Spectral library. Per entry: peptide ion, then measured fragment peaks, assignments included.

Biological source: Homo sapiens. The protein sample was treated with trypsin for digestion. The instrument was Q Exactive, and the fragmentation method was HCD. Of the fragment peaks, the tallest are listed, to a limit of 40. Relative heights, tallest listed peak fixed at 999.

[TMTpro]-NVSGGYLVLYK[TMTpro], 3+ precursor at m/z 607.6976
102.055=47
110.072=202
119.049=34
120.081=245
136.076=999 "immonium Y"
175.119=61
185.165=87 "LV-CO internal"
193.097=44
213.160=34 "LV internal"
230.170=131
233.180=49
249.160=53
294.177=79
305.214=134 "whole tag"
321.209=123
322.688=101
323.225=81
360.204=70
379.251=59
388.288=55
404.282=37
418.298=74
419.258=155 "b1"
451.320=559 "y1"
490.332=40 "a2"
518.326=129 "b2"
605.358=91 "b3"
613.379=33
614.383=496 "y2"
648.353=125
662.379=59 "b4"
718.397=44
719.400=794 "b5"
727.467=189 "y3"
826.532=50 "y4"
854.470=227 "a6"
881.466=37
882.464=690 "b6"
967.552=44 "a7"
995.548=217 "b7"
Confidence: confident, 99%

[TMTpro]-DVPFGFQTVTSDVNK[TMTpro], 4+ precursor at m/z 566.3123
101.071=114 "immonium Q"
120.081=702 "immonium F"
173.128=125 "TV-CO internal"
177.102=110 "FG-CO internal"
187.108=72
194.648=51
201.123=94 "TV internal"
205.097=62 "FG internal"
212.103=151 "QT-H2O internal"
217.133=60
230.113=52 "QT internal"
230.170=84
230.664=65
264.152=72
265.155=89
276.134=65 "FQ internal"
286.103=68 "TSD-H2O internal"
302.149=76 "PFG internal"
304.112=53 "TSD internal"
305.214=210 "whole tag"
308.685=105
359.171=49
388.288=113
401.148=54
402.152=119
403.155=161
405.072=55
416.193=49
420.241=663 "b1"
451.319=361 "y1"
461.304=49
491.315=135 "a2"
518.306=53
519.309=999 "b2"
548.336=87 "y2-NH3"
664.432=61 "y3"
735.435=65 "a4"
763.430=164 "b4"
820.451=385 "b5"
967.522=157 "b6"
Confidence: confident, 99%